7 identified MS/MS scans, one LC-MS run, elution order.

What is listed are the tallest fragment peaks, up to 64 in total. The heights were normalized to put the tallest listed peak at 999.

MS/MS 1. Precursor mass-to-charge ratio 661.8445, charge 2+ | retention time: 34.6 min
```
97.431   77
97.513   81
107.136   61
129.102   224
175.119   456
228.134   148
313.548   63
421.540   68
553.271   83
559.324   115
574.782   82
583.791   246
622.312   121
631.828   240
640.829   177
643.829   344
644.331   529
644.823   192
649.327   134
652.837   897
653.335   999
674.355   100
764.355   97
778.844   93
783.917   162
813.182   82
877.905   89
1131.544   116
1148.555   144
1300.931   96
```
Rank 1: YLRTDDRVER
Est. probability: 90%
Close rivals: nothing close
Modified residues: none; Calculated mass: 1321.6739 Da; Precursor error: +0.4 ppm; Matched intensity: 50%; Taxon: Homo sapiens
Peak identities: precursor-NH3 2+ 653.335, precursor-H2O 2+ 652.837, y1 175.119, b9 1148.555, b5 649.327, b9-NH3 1131.544, y4 559.324, y5 674.355, b6 764.355, b9 2+ 574.782

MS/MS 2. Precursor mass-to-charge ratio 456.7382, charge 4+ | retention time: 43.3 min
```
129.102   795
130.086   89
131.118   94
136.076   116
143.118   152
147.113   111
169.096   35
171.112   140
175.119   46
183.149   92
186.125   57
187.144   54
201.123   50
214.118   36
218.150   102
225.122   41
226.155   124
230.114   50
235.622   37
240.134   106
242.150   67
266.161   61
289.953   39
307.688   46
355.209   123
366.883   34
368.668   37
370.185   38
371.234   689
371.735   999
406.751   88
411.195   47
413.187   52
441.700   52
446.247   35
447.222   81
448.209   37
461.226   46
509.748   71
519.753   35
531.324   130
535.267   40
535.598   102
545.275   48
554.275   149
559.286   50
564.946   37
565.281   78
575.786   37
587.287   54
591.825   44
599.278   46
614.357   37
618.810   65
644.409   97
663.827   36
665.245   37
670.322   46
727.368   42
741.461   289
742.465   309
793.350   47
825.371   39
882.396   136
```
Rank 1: LQEKFAPKGPEEDHKA
Est. probability: 90%
Close rivals: nothing close
Modified residues: none; Calculated mass: 1822.9214 Da; Precursor error: +1.3 ppm; Matched intensity: 14%; Taxon: Homo sapiens
Peak identities: y10 2+ 554.275, y8 882.396, y3 355.209, y2 218.150, b2 242.150, y8 2+ 441.700, y7 2+ 413.187, y2-NH3 201.123, y10-H2O 2+ 545.275, y5 599.278, y13 2+ 727.368, b2-NH3 225.122, y7 825.371, y4 2+ 235.622

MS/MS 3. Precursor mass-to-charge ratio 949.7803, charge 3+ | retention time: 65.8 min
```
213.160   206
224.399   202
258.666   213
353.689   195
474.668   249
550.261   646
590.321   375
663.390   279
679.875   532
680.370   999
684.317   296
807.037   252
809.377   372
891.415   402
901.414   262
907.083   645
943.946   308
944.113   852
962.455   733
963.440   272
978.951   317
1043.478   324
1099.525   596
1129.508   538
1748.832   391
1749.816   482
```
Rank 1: IVSENPQREAC[+57.0215]SYTIHAEGDERGTK
Est. probability: 90%
Close rivals: nothing close
Modified residues: carbamidomethylation on C11; Calculated mass: 2846.3253 Da; Precursor error: -2.2 ppm; Matched intensity: 53%; Taxon: Homo sapiens
Peak identities: precursor-NH3 3+ 944.113, y9 962.455, y10 2+ 550.261, y10 1099.525, b20 2+ 1129.508, y8 891.415, b15 1748.832, y5 590.321, b14-H2O 2+ 809.377, b18 2+ 1043.478, b17 2+ 978.951, b2 213.160

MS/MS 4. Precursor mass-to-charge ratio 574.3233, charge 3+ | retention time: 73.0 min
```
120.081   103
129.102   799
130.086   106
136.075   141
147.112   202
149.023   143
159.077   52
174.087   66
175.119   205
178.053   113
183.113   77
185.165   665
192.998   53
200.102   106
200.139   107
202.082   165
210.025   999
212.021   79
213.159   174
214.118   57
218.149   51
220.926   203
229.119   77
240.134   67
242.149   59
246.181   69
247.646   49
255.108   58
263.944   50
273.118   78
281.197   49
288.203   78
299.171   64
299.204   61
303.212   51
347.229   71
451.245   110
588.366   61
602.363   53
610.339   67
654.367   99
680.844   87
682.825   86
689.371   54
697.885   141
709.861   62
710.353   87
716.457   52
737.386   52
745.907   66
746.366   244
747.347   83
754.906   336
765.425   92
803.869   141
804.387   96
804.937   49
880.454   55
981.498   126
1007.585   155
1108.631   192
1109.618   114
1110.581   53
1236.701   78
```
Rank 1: IVNSAQTGSFKQLTVK
Est. probability: 99%
Close rivals: nothing close
Modified residues: none; Calculated mass: 1719.9519 Da; Precursor error: -2.2 ppm; Matched intensity: 44%; Taxon: Homo sapiens
Peak identities: y1-H2O 129.102, a2 185.165, y14 2+ 754.906, y1 147.112, y10 1108.631, b2 213.159, y9 1007.585, y13 2+ 697.885, y1-NH3 130.086, imm. F 120.081, y12 2+ 654.367, internal NSA 273.118, y11 1236.701, y3 347.229, y2 246.181, y11-NH3 2+ 610.339, y14-H2O 2+ 745.907, y5 588.366, a3 299.204, internal NSA-H2O 255.108, y13-NH3 2+ 689.371, y6 716.457

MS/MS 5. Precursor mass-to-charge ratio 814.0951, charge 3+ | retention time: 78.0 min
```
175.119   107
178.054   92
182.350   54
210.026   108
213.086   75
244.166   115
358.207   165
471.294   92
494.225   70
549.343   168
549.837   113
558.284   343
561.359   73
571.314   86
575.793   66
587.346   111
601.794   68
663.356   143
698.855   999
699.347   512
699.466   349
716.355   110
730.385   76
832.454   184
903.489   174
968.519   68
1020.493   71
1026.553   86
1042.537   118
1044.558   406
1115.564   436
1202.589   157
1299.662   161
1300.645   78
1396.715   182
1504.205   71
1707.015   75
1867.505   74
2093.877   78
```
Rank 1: GTKALGSKATEPPSPDAGELSLASR
Est. probability: 90%
Close rivals: nothing close
Modified residues: none; Calculated mass: 2439.2605 Da; Precursor error: +1.2 ppm; Matched intensity: 60%; Taxon: Homo sapiens
Peak identities: y14 2+ 698.855, y11 1115.564, b11 1044.558, y11 2+ 558.284, y8 832.454, y14 1396.715, y9 903.489, b4 358.207, y13 1299.662, y12 1202.589, b14 2+ 663.356, y1 175.119, b5 471.294, b11-H2O 1026.553, b12 2+ 571.314, internal PD 213.086, internal PPSPD 494.225, y12 2+ 601.794

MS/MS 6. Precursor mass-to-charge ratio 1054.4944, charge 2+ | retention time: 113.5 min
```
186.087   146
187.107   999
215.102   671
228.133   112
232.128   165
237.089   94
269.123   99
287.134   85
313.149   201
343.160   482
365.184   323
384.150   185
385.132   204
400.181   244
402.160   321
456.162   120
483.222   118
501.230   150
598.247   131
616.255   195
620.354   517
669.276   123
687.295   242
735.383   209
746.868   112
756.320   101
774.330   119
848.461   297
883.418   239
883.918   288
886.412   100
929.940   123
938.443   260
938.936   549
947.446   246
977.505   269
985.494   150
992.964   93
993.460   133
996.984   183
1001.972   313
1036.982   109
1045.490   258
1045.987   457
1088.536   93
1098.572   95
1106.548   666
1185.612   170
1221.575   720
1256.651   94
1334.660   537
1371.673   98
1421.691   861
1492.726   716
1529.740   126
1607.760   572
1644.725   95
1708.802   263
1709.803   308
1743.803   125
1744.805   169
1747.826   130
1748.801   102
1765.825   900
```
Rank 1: DVQGTDASLDEELDRVKMS
Est. probability: 99%
Close rivals: nothing close
Modified residues: none; Calculated mass: 2106.9739 Da; Precursor error: +0.2 ppm; Matched intensity: 89%; Taxon: Homo sapiens
Peak identities: a2 187.107, y16 1765.825, y12 1421.691, y10 1221.575, y13 1492.726, b2 215.102, y9 1106.548, y14 1607.760, y17-NH3 2+ 938.936, y11 1334.660, y5 620.354, b3 343.160, precursor-NH3 2+ 1045.987, y3 365.184, internal QGTD 402.160, b18 2+ 1001.972, y15 M+1 1709.803, y7 848.461, y16 2+ M+1 883.918, y8 977.505, y15 1708.802, y17-H2O 2+ 938.443, precursor-H2O 2+ 1045.490, y17 2+ 947.446, b4 400.181, b7 687.295, y16 2+ 883.418, y6 735.383, b6 616.255, y18 2+ 996.984, b16 M+1 1744.805, b5 501.230, internal QG 186.087, b18-NH3 2+ 993.460, b6-H2O 598.247, y16-H2O 1747.826, b16 1743.803, b7-H2O 669.276, b8 774.330, b5-H2O 483.222, internal VQ 228.133, y13 2+ 746.868, y16-NH3 1748.801, b8-H2O 756.320, internal QGT-H2O 269.123, b15 1644.725, y2 237.089, b18-H2O 2+ 992.964, y9-H2O 1088.536, internal QGT 287.134

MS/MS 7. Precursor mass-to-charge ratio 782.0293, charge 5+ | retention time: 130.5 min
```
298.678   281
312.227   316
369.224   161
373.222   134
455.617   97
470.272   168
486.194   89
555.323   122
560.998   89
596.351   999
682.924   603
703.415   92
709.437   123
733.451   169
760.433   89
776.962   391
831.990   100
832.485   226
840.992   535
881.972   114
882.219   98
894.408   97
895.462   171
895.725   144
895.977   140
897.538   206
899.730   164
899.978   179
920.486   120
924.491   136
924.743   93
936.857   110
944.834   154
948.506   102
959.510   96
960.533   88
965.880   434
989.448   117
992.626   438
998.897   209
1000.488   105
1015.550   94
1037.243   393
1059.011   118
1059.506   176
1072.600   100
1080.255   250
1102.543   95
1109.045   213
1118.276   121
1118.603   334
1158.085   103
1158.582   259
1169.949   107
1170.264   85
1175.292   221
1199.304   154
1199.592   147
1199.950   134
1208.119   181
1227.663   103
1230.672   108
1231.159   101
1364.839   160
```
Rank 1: IVVAGNNEDVSFSRPADLDLIQSTPFKPLALKTPPR
Est. probability: 90%
Close rivals: nothing close
Modified residues: none; Calculated mass: 3905.1051 Da; Precursor error: +1.3 ppm; Matched intensity: 50%; Taxon: Homo sapiens
Peak identities: y12 2+ 682.924, y15 2+ 840.992, y9 992.626, y26 3+ 965.880, y28 3+ 1037.243, y14 2+ 776.962, y30 3+ M+1 1118.603, b3 312.227, y29 3+ 1080.255, y15-NH3 2+ 832.485, y32 3+ 1175.292, y27 3+ 998.897, y16 2+ 897.538, y13 2+ 733.451, y4 470.272, y3 369.224, y12 1364.839, internal PFK 373.222, y30 3+ 1118.276, y25 3+ 936.857, b19 2+ 1000.488, y15-H2O 2+ 831.990, y12 3+ 455.617, y15 3+ 560.998

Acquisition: Species in the dataset: Homo sapiens and Mus musculus. Protein cleavage by trypsin. The peptides were measured on Q Exactive.